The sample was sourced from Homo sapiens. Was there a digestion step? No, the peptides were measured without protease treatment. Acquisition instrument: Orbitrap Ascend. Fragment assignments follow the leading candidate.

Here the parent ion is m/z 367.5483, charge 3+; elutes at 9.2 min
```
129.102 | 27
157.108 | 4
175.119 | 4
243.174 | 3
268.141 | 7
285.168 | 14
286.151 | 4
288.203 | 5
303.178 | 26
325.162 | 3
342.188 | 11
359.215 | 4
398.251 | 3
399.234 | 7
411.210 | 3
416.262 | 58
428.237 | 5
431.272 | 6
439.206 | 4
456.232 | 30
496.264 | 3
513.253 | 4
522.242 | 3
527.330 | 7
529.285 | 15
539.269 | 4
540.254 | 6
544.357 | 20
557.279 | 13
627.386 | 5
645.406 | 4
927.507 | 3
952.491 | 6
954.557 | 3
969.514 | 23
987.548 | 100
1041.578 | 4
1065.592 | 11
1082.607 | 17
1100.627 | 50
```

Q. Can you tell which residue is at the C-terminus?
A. Leucine or isoleucine (L/I)

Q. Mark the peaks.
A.
- y2, 288.203
- y3, 416.262
- y4, 544.357
- y5, 645.406
- b2, 285.168
- b3, 342.188
- b4, 456.232
- b5, 557.279
- y3-H2O, 398.251
- y3-NH3, 399.234
- y4-NH3, 527.330
- y8-NH3, 927.507
- b2-NH3, 268.141
- b3-NH3, 325.162
- b4-NH3, 439.206
- b5-H2O, 539.269
- b5-NH3, 540.254
- a4, 428.237
- a5, 529.285
- precursor, 1100.627

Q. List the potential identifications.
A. RQGNTKQRI
Confidence in the match: 99%

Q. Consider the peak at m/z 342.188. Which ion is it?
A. m/z 342.188 is assigned as b3, that is, the first 3 residues (RQG), charge 1+.